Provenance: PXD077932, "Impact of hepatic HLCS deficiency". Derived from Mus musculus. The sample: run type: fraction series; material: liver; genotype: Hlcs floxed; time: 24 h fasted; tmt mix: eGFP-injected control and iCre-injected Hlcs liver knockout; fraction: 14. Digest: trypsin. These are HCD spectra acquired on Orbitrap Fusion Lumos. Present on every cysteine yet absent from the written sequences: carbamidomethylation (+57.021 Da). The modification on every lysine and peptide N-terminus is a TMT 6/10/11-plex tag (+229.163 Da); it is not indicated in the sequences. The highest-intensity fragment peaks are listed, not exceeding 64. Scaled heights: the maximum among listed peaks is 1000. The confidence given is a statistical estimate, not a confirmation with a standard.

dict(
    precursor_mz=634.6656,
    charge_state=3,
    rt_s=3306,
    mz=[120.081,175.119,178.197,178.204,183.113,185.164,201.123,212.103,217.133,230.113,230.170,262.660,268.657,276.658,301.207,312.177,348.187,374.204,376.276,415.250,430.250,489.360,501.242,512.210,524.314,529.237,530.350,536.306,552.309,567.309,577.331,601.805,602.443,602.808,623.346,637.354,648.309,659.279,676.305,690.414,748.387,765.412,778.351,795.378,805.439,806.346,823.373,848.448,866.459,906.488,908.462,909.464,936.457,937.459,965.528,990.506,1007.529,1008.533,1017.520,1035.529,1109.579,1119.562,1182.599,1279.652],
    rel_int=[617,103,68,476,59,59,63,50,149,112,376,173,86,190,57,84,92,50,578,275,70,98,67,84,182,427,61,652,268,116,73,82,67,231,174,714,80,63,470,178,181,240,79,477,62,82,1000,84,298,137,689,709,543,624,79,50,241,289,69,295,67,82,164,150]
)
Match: ANHAPFETDISTLTR, probability 90%
PTMs: only the fixed ones; Precursor mass error: -5.0 ppm; Share of listed intensity explained: 24%; Observed mass: 1900.975 Da
Ion assignments:
ion	m/z
imm F	120.081
y1	175.119
intact tag	230.170
b3²⁺	276.658
b1	301.207
b4²⁺	312.177
b2	415.250
a3	524.314
b3	552.309
y5	577.331
b4	623.346
y6	690.414
y7	805.439
y8	906.488
y9-H2O	1017.520
y9	1035.529
y10	1182.599
y11	1279.652